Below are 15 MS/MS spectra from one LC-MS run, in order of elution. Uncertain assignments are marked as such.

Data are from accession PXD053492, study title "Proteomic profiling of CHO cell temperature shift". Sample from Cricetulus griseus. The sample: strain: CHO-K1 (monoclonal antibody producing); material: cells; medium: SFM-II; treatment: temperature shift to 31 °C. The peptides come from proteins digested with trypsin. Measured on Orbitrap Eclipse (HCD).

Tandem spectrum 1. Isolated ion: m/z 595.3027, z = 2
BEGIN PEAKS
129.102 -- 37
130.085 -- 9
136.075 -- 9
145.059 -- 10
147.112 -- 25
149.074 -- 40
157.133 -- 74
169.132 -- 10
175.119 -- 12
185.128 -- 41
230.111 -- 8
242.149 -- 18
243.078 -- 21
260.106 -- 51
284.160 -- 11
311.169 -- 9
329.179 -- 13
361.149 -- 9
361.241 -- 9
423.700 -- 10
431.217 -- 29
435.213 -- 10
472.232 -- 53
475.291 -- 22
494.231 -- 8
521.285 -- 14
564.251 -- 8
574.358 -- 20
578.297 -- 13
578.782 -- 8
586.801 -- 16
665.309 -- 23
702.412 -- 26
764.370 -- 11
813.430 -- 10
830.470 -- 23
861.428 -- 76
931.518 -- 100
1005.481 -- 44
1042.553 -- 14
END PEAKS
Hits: {"ALGSPVTESNSK": 0.99}
Mods: none
Calculated monoisotopic mass: 1188.5986 Da
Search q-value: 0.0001
Annotated peaks: 129.102 y1-H2O, 130.085 y1-NH3, 145.059 int GS, 147.112 y1, 157.133 a2, 185.128 b2, 242.149 b3, 284.160 int SPV, 311.169 b4-H2O, 329.179 b4, 431.217 y8 2+, 435.213 y4, 665.309 y6, 764.370 y7, 861.428 y8, 1005.481 y10

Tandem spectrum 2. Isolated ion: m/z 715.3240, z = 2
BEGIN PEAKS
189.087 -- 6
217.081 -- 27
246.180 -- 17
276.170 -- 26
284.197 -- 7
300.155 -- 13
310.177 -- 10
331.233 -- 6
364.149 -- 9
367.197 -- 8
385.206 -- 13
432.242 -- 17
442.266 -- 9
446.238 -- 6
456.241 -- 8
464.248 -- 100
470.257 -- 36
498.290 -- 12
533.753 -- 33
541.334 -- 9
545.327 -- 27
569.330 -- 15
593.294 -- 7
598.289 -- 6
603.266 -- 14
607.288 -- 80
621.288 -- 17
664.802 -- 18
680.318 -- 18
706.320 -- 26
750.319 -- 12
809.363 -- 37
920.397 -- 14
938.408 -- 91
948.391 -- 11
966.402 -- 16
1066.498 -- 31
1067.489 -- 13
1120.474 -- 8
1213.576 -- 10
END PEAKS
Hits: {"TDFKEESEPGYK": 0.99}
Mods: none
Calculated monoisotopic mass: 1428.6409 Da
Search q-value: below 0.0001
Annotated peaks: 189.087 a2, 217.081 b2, 276.170 int FK, 310.177 y2, 364.149 b3, 367.197 y3, 446.238 y4-H2O, 464.248 y4, 533.753 y9 2+, 593.294 y5, 598.289 y10-H2O 2+, 607.288 y10 2+, 621.288 b5, 664.802 y11 2+, 680.318 y6, 706.320 parent-H2O 2+, 750.319 b6, 809.363 y7, 920.397 y8-H2O, 938.408 y8, 948.391 b8-H2O, 966.402 b8, 1066.498 y9, 1120.474 b10, 1213.576 y10

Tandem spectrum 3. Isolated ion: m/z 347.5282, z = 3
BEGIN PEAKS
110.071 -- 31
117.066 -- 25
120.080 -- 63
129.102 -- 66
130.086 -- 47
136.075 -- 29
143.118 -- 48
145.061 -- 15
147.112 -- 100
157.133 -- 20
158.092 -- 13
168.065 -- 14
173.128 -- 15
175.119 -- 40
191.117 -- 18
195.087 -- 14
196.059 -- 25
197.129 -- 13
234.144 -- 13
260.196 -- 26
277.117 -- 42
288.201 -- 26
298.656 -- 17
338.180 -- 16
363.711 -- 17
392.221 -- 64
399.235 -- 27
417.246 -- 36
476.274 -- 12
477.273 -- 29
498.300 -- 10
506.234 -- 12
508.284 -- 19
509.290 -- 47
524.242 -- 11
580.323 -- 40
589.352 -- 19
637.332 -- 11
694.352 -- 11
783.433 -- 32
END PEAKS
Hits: {"SGIGHESLLK": 0.99}
Mods: none
Calculated monoisotopic mass: 1039.5662 Da
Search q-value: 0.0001
Annotated peaks: 110.071 H immonium, 117.066 a2, 129.102 y1-H2O, 130.086 y1-NH3, 145.061 b2, 147.112 y1, 260.196 y2, 363.711 y6 2+, 392.221 y7 2+, 477.273 y9 2+, 589.352 y5, 783.433 y7

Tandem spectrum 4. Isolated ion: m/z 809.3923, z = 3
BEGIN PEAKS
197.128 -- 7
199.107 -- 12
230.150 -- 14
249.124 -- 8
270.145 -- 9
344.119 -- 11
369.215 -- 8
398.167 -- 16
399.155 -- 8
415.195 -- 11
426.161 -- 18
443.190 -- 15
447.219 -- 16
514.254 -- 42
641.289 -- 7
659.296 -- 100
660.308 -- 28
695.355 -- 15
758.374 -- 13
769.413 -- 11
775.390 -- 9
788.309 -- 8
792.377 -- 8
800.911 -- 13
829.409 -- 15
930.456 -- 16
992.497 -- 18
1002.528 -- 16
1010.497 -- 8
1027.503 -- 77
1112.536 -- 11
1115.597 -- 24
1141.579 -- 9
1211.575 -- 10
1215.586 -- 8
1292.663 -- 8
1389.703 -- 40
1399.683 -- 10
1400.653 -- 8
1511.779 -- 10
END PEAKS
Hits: {"GGDNVSEEKPVVSTPTAVPDGENK": 0.90}
Mods: none
Calculated monoisotopic mass: 2425.1609 Da
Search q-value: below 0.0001
Annotated peaks: 197.128 int PV, 199.107 int TP, 270.145 int PTA, 344.119 b4, 369.215 int PTAV, 415.195 a5, 426.161 b5-NH3, 443.190 b5, 447.219 y4, 514.254 y10 2+, 641.289 y6-H2O, 659.296 y6, 758.374 y7, 788.309 b8, 829.409 y8, 930.456 y9, 992.497 y19 2+, 1010.497 y10-NH3, 1027.503 y10, 1112.536 b11, 1211.575 b12, 1215.586 y12, 1399.683 b14

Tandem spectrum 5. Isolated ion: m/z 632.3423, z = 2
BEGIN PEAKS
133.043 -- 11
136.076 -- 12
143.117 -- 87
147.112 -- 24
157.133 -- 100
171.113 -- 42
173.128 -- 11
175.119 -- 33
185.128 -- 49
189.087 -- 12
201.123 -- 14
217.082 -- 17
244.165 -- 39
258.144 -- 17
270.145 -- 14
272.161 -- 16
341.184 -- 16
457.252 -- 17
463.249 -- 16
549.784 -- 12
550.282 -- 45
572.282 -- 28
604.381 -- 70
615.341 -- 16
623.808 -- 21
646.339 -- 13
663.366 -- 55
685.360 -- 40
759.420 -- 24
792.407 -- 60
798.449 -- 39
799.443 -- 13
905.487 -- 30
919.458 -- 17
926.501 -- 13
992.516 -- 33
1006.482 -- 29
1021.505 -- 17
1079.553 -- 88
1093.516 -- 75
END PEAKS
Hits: {"ALSSLELSSGATK": 0.99}
Mods: none
Calculated monoisotopic mass: 1262.6718 Da
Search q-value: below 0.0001
Annotated peaks: 147.112 y1, 157.133 a2, 173.128 int LS-CO, 185.128 b2, 201.123 int LS, 244.165 a3, 272.161 b3, 341.184 b4-H2O, 463.249 y5, 550.282 y6, 646.339 y7-NH3, 663.366 y7, 792.407 y8, 905.487 y9, 992.516 y10, 1079.553 y11
Probably co-isolated: AVSSC(cam)LEQLEK (2+, m/z 632.31): 171.113 b2, 258.144 b3, 759.420 y6, 919.458 y7, 1006.482 y8, 1093.516 y9

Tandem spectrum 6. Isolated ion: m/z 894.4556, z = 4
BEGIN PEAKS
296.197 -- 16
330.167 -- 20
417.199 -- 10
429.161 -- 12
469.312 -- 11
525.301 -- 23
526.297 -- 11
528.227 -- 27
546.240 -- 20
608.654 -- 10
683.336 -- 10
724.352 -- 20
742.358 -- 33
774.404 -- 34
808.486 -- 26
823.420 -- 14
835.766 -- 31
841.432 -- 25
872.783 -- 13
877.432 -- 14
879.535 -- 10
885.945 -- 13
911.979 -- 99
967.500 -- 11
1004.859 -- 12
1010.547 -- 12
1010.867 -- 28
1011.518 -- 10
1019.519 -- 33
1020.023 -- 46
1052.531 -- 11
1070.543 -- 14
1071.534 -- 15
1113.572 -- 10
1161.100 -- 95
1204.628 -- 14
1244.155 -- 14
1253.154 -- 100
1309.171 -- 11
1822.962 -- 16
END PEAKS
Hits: {"TEVSEPVVTQPSPSVSQPSASQSEEKAPELPKPK": 0.90}
Mods: none
Calculated monoisotopic mass: 3573.8050 Da
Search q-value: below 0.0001
Annotated peaks: 296.197 int PVV, 330.167 b3, 417.199 b4, 469.312 y4, 525.301 int PVVTQ, 528.227 b5-H2O, 546.240 b5, 724.352 b7-H2O, 742.358 b7, 774.404 y22 3+, 808.486 y7, 823.420 b8-H2O, 835.766 y24 3+, 841.432 b8, 879.535 y8, 911.979 y17 2+, 967.500 y18-NH3 2+, 1010.547 y29 3+, 1019.519 y19 2+, 1020.023 y19 2+ 13C, 1052.531 b10-H2O, 1070.543 b10, 1161.100 y22 2+, 1204.628 y23 2+, 1244.155 y24-H2O 2+, 1253.154 y24 2+, 1822.962 y17

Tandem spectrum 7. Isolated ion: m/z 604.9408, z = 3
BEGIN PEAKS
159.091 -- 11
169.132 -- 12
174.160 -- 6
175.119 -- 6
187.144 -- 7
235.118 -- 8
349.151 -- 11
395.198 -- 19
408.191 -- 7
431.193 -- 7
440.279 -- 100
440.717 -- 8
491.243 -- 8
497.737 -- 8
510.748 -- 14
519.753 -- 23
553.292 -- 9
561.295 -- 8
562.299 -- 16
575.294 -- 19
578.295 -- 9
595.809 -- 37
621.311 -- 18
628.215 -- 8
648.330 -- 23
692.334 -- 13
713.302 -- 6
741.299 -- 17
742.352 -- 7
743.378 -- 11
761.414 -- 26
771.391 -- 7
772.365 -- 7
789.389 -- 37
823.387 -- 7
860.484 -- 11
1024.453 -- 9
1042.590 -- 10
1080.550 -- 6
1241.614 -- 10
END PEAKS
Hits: {"SGC(cam)EGHLPWPNGIC(cam)TK": 0.90}
Mods: carbamidomethylation on C3 and carbamidomethylation on C14
Calculated monoisotopic mass: 1811.8083 Da
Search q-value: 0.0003
Annotated peaks: 159.091 W immonium, 395.198 y7 2+, 408.191 y3, 578.295 y5, 628.215 b6, 692.334 y6, 713.302 a7, 741.299 b7, 771.391 y7-H2O, 772.365 y7-NH3, 789.389 y7
Probably co-isolated: QGYVLSSIEGR (2+, m/z 604.82): 175.119 y1, 349.151 b3, 561.295 y5, 648.330 b6, 761.414 y7, 860.484 y8

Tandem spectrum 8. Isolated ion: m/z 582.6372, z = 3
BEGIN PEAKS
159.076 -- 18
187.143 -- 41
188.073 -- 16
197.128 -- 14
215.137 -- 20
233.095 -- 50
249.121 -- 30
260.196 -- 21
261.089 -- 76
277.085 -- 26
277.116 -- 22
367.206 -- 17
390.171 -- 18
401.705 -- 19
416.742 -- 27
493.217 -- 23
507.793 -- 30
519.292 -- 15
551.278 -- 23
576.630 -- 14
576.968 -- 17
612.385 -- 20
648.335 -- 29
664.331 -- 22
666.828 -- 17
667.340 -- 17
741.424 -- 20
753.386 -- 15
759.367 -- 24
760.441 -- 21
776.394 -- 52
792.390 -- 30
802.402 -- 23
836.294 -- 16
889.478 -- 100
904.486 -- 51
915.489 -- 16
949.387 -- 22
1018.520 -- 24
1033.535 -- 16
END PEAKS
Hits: {"QILEHEHDLVLPM(ox)R": 0.60}
Annotated peaks: 493.217 b8-NH3 2+, 576.630 parent-H2O 3+, 576.968 parent-NH3 3+
Probably co-isolated: M(ox)ELQEMQLK (2+, m/z 583.28): 260.196 y2, 277.085 b2, 390.171 b3, 519.292 y4, 648.335 y5, 776.394 y6, 889.478 y7, 1018.520 y8

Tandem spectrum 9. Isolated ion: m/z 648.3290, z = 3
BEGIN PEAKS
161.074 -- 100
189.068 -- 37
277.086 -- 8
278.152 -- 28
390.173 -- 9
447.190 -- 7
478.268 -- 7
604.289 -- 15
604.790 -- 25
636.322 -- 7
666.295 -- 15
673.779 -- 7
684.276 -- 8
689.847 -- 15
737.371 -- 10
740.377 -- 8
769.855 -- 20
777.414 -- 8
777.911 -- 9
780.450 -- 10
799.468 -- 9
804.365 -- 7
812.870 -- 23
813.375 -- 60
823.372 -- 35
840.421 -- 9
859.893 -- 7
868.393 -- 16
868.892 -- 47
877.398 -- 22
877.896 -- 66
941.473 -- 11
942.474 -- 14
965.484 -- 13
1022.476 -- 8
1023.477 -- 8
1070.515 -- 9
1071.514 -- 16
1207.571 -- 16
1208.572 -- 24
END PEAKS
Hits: {"M(ox)EIATEEPLNPIKQDAK": 0.60}
Annotated peaks: 277.086 b2, 390.173 b3, 777.414 y14 2+, 777.911 y14 2+ 13C, 799.468 y7

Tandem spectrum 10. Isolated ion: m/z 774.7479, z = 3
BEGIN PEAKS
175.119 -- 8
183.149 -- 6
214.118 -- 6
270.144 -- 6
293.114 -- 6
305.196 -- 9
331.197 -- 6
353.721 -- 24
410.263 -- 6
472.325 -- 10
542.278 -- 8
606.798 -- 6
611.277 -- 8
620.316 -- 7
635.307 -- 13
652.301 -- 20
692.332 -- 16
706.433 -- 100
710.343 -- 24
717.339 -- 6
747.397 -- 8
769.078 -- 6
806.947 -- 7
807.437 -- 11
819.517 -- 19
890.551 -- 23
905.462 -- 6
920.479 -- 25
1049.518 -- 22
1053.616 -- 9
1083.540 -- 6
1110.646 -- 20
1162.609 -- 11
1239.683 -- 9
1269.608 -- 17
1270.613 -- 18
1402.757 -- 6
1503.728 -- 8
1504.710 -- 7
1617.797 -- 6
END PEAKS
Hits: {"SKSAEDLLERSDTLAVPVHVR": 0.50, "SKSAEDLLERSDTALVPVHVR": 0.05}
The order of two neighbouring residues is in doubt.
Annotated peaks under the best match: 175.119 y1, 353.721 y6 2+, 706.433 y6, 769.078 parent-NH3 3+, 890.551 y8

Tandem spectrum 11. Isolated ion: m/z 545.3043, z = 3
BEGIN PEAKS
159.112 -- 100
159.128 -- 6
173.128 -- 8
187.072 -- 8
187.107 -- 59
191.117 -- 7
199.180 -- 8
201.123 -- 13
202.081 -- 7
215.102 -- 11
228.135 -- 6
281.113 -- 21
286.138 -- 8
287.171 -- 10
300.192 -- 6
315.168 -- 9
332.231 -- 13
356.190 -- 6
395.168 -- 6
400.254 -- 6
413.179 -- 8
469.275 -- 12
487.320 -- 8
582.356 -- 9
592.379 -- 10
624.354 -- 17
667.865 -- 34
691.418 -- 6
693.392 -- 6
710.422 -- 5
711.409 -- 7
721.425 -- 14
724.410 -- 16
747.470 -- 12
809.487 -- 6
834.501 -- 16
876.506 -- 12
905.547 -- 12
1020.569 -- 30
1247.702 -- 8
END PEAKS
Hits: {"SVLSGGLDALEFIGKK": 0.80, "SVISGGLDALEFIGKK": 0.10}
I/L variants: identical fragment masses.
Annotated peaks under the best match: 159.112 a2, 173.128 int LS-CO, 187.072 int DA, 187.107 b2, 201.123 int LS, 202.081 int SGG, 228.135 int GGL, 286.138 int GLD, 300.192 b3, 315.168 int LSGG, 332.231 y3, 592.379 y5, 624.354 y12 2+, 667.865 y13 2+, 721.425 y6, 724.410 y14 2+, 834.501 y7, 905.547 y8, 1020.569 y9, 1247.702 y12

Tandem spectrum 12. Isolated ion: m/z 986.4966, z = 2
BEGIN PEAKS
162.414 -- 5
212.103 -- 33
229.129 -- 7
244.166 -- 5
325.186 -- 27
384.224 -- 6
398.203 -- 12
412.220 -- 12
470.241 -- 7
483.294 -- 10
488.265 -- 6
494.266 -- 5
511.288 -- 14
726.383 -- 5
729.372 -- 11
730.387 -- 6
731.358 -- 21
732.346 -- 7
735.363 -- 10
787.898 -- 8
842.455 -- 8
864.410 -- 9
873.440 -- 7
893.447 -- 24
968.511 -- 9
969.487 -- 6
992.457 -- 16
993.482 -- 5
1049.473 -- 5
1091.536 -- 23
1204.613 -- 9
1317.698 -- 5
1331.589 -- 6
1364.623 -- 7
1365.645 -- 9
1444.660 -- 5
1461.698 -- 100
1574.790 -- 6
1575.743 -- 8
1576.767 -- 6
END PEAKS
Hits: {"VSPNLPC(cam)IVQEGAMVMAR": 0.90}
Mods: carbamidomethylation on C7
Calculated monoisotopic mass: 1970.9740 Da
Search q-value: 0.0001
Annotated peaks: 212.103 int PN, 229.129 y2-NH3, 325.186 int PNL, 398.203 b4, 412.220 int SPNL, 470.241 int PC(cam)IV, 483.294 a5, 494.266 b5-NH3, 511.288 b5, 731.358 y13 2+, 735.363 y7, 787.898 y14 2+, 864.410 y8, 893.447 y16 2+, 992.457 y9, 1091.536 y10, 1204.613 y11, 1444.660 y13-NH3, 1461.698 y13, 1574.790 y14

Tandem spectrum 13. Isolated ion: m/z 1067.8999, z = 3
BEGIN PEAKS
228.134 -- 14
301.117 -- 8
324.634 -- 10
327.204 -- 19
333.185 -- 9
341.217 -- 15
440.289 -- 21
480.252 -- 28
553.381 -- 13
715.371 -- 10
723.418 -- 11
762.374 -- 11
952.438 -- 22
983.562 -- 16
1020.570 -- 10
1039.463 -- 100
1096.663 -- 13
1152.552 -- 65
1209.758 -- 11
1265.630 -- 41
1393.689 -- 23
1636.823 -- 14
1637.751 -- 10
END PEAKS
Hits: {"LVNLISTLEILNLEDQGALLSDDEIFASR": 0.90}
Mods: none
Calculated monoisotopic mass: 3200.6816 Da
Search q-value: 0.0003
Annotated peaks: 228.134 int NL, 327.204 b3, 333.185 y3, 341.217 int NLI, 440.289 b4, 480.252 y4, 553.381 b5, 952.438 y8, 983.562 b9, 1039.463 y9, 1096.663 b10, 1152.552 y10, 1209.758 b11, 1265.630 y11, 1393.689 y13

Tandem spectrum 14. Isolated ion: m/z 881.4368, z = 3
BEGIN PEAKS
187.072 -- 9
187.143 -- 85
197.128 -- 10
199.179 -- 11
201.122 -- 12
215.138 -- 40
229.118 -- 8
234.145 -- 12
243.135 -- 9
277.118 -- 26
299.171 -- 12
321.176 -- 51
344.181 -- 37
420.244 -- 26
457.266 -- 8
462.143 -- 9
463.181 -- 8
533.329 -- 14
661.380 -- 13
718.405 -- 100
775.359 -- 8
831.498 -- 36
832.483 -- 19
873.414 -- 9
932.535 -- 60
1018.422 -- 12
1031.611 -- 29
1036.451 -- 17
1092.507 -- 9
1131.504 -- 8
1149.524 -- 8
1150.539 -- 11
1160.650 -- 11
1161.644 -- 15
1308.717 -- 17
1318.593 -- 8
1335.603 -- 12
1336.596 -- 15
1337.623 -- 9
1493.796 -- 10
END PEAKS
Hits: {"TIELSDDDFLGEFEVTLGQIVSSK": 0.99}
Mods: none
Calculated monoisotopic mass: 2641.3011 Da
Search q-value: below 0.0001
Annotated peaks: 187.072 int GE, 187.143 a2, 197.128 b2-H2O, 201.122 int LS, 215.138 b2, 229.118 int EV, 234.145 y2, 243.135 int IE, 277.118 int EF, 299.171 int LGQ, 321.176 y3, 344.181 b3, 420.244 y4, 457.266 b4, 463.181 int GEFE, 533.329 y5, 661.380 y6, 718.405 y7, 831.498 y8, 932.535 y9, 1018.422 b9-H2O, 1031.611 y10, 1036.451 b9, 1131.504 b10-H2O, 1149.524 b10, 1160.650 y11, 1161.644 y11 13C, 1335.603 b12, 1336.596 b12 13C, 1493.796 y14

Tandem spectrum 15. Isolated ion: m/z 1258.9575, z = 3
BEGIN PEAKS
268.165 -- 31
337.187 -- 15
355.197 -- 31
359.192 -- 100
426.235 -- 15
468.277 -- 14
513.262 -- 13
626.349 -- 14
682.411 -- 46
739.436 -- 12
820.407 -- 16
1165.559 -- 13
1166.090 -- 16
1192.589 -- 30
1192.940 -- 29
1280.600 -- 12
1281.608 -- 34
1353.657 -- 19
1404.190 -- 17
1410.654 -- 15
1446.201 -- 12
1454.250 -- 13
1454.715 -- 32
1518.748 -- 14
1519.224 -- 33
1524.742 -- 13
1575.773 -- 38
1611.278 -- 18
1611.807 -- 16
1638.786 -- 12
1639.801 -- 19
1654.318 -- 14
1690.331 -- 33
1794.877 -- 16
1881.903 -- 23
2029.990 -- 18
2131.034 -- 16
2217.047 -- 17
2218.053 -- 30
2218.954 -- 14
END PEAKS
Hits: {"ISPVASALETTFEVISTFSGVDLEGGTC(cam)SHPLIPDK": 0.90}
Mods: carbamidomethylation on C28
Calculated monoisotopic mass: 3773.8710 Da
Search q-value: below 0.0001
Annotated peaks: 268.165 int PVA, 355.197 int SPVA, 359.192 y3, 426.235 int PVASA, 468.277 b5, 626.349 b7, 682.411 y6, 739.436 b8, 1165.559 y22 2+, 1281.608 y12, 1410.654 y13, 1518.748 y28 2+, 1638.786 y15, 1639.801 y15 13C, 1654.318 y31 2+, 1794.877 y17, 1881.903 y18, 2217.047 y21, 2218.053 y21 13C